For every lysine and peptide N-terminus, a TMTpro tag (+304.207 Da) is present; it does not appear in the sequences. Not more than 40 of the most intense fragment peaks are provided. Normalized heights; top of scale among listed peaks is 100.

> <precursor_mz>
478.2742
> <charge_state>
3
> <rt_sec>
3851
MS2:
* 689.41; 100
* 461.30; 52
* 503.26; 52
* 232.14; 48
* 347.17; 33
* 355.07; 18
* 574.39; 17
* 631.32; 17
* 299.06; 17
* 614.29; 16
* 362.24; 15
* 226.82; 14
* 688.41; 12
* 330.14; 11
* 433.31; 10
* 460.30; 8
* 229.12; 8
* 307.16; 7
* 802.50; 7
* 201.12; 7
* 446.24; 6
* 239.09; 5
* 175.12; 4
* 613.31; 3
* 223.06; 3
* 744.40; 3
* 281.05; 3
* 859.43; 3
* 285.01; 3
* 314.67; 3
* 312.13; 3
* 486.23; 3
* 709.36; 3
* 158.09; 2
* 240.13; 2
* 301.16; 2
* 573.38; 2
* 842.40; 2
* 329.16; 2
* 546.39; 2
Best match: GVLDLQGVN[Deamidated]GR, 99%
Chemical formula: C55[13C]7H106N16[15N]2O20
Monoisotopic mass: 1431.8006 Da
Error: +0.1 ppm
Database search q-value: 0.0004
From protein: Small ribosomal subunit protein uS12 (rpsL, Q6MJ11)
Residues: 100-110
Protein's organism: Bdellovibrio bacteriovorus
Observed mass: 1431.801 Da
Order not shown by the fragments: none
Fragment annotation: 175.12 = y1 +R; 232.14 = y2 +G; 347.17 = y3 +N[Deamidated]; 446.24 = y4 +V; 503.26 = y5 +G; 631.32 = y6 +Q; 744.40 = y7 +L; 859.43 = y8 +D; 362.24 = b1 +G; 461.30 = b2 +V; 574.39 = b3 +L; 689.41 = b4 +D; 802.50 = b5 +L; 158.09 = y1-NH3; 329.16 = y3-H2O; 330.14 = y3-NH3; 486.23 = y5-NH3; 614.29 = y6-NH3; 842.40 = y8-NH3; 433.31 = a2; 546.39 = a3; 201.12 = internal LD-CO; 229.12 = internal LD

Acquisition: Protease used: trypsin. Analysis was carried out on Orbitrap Fusion Lumos.